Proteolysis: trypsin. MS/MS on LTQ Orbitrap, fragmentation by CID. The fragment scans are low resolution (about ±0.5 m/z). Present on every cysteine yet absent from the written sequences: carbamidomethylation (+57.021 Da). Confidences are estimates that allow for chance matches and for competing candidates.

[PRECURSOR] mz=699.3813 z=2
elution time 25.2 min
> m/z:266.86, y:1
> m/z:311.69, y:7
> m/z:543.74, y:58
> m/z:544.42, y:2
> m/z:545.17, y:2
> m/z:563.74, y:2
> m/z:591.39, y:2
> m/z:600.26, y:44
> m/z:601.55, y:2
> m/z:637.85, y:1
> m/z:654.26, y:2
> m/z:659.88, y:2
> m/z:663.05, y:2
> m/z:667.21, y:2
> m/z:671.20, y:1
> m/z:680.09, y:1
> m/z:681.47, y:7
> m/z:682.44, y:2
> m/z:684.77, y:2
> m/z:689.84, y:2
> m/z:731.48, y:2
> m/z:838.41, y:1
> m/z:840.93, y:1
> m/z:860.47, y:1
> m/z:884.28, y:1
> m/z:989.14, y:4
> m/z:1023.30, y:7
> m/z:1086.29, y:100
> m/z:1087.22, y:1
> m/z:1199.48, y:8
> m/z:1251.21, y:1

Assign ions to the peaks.
y8+ = 989.14, y9+ = 1086.29, y9++ = 543.74, y10+ = 1199.48, y10++ = 600.26, b6+ = 667.21, b9+ = 1023.30, y9+ 13C = 1087.22

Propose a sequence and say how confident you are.
VVIPEEEQVEVK
Confidence in the match: 99%

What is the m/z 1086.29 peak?
Peak at m/z 1086.29, assigned y9+: the last 9 residues (PEEEQVEVK), charge 1+.

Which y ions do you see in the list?
y8, y9 and y10.

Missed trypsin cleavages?
The peptide contains none.